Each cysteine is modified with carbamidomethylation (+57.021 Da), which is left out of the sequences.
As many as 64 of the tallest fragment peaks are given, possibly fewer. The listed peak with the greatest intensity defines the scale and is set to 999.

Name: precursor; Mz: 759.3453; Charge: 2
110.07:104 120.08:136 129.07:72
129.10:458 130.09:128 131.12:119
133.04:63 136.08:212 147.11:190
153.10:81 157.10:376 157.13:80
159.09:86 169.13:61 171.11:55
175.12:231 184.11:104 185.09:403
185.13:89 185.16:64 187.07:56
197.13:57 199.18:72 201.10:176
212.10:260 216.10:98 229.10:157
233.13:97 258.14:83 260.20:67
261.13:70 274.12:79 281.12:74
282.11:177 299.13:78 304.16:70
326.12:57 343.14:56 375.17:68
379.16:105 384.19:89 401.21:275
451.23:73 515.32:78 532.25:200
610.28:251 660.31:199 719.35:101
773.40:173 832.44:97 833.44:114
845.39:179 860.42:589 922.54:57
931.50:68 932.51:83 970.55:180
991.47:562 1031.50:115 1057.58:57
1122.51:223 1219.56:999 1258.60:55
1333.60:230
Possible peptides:
  SPNPMMSLQMPER [90%]
Share of listed intensity explained: 60% | Bond coverage: 11 of 12 | Source protein: Rae1 protein homolog (RAE1, A0A671TL94) | Position in protein: 160-172 | Species: Sparus aurata
Identified fragments:
| m/z | ion |
|---|---|
| 157.10 | a2 |
| 175.12 | y1 |
| 184.11 | internal PN-CO |
| 185.09 | b2 |
| 201.10 | internal PM-CO |
| 212.10 | internal PN |
| 229.10 | internal PM |
| 281.12 | b3-H2O |
| 282.11 | b3-NH3 |
| 299.13 | b3 |
| 304.16 | y2 |
| 343.14 | internal NPM |
| 379.16 | b4-NH3 |
| 384.19 | y3-NH3 |
| 401.21 | y3 |
| 532.25 | y4 |
| 610.28 | y10(2+) |
| 660.31 | y5 |
| 773.40 | y6 |
| 860.42 | y7 |
| 991.47 | y8 |
| 1122.51 | y9 |
| 1219.56 | y10 |
| 1333.60 | y11 |

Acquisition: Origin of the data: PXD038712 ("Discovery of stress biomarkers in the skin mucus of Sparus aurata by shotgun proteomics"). Derived from Sparus aurata. Conditions of this sample: material: skin mucus; treatment: hypoxia. The peptides come from proteins digested with trypsin. Mass spectrometer: Q Exactive.